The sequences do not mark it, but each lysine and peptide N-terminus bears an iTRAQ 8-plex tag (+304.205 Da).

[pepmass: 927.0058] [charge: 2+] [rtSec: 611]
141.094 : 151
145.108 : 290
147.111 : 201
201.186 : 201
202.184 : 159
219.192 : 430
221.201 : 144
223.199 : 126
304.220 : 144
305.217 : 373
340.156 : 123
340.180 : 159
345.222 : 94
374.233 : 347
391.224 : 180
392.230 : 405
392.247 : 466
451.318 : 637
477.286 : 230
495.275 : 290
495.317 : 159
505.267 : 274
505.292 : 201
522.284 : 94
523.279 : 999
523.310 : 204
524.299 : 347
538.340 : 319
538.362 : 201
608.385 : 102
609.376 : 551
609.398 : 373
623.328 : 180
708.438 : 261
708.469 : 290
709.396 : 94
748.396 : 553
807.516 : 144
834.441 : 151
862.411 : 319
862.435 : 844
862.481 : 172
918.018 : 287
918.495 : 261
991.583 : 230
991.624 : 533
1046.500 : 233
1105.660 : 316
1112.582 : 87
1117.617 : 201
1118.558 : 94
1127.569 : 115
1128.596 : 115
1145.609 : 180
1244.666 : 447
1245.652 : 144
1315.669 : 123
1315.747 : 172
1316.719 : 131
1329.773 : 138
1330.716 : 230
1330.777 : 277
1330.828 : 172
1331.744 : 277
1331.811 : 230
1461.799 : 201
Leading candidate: SMPQNPSVVASK
Confidence in the match: 99%
Next best: none close
PTMs: only the fixed ones
Formula: C66[13C]14H137N21[15N]2O24S
Calculated monoisotopic mass: 1852.0338 Da
Explained intensity: 46%
Backbone bonds with an ion: 9 of 11
Precursor neutral mass: 1851.997 Da
Order not fixed by the main ion series: P3-Q4, P6-S7
Labelled peaks: {"b2": 523.279, "b5": 862.435, "y1": 451.318, "b4": 748.396, "y7": 991.624, "b1": 392.247, "b9": 1244.666, "tag ion": 305.217, "y3": 609.398, "y2": 538.340, "y8": 1105.660, "y4": 708.469, "precursor-H2O++": 918.018, "y10": 1330.777, "b2-H2O": 505.267, "precursor-NH3++": 918.495, "y11": 1461.799, "b8": 1145.609, "y5": 807.516, "b8-H2O": 1127.569}

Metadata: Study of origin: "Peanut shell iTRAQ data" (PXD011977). The sample material stems from Arachis hypogaea. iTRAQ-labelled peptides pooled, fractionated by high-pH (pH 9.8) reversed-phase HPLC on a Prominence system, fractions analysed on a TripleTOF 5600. The sample: run type: fraction series; material: shell; extract: high-pH reversed-phase peptide fraction; itraq channels: mixed treatment conditions. The proteins were cleaved with trypsin. The instrument used was TripleTOF 5600.